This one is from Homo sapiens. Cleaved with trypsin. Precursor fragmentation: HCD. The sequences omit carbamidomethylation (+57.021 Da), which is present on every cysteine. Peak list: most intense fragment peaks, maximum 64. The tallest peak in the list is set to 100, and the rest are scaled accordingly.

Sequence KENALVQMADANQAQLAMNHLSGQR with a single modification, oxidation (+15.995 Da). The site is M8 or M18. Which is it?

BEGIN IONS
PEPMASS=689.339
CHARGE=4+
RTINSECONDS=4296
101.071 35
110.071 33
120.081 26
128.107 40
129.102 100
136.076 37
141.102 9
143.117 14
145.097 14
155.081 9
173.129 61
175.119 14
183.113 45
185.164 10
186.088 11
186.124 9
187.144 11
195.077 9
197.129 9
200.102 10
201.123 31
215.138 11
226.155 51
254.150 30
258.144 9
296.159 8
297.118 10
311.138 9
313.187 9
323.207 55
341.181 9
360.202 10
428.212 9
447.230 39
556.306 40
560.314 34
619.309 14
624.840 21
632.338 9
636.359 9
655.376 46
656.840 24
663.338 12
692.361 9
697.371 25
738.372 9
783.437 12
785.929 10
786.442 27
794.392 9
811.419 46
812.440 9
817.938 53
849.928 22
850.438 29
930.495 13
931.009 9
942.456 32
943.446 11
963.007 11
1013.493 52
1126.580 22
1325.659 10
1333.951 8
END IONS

M8 carries the modification: KENALVQM(ox)ADANQAQLAMNHLSGQR. What is seen for y8 at 942.456, y9 at 1013.493 and y10 at 1126.580 fits M8 and does not fit M18.

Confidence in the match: 0.99
Ion assignments:
1013.493	y9
811.419	y7
655.376	b6
556.306	b5
447.230	y4
101.071	Q immonium
560.314	y5
110.071	H immonium
942.456	y8
697.371	y6
1126.580	y10
619.309	y11-17^2
175.119	y1
783.437	b7
663.338	y12^2
1325.659	y12
360.202	y3
313.187	internal AQL
258.144	b2
794.392	y7-17
428.212	internal ENAL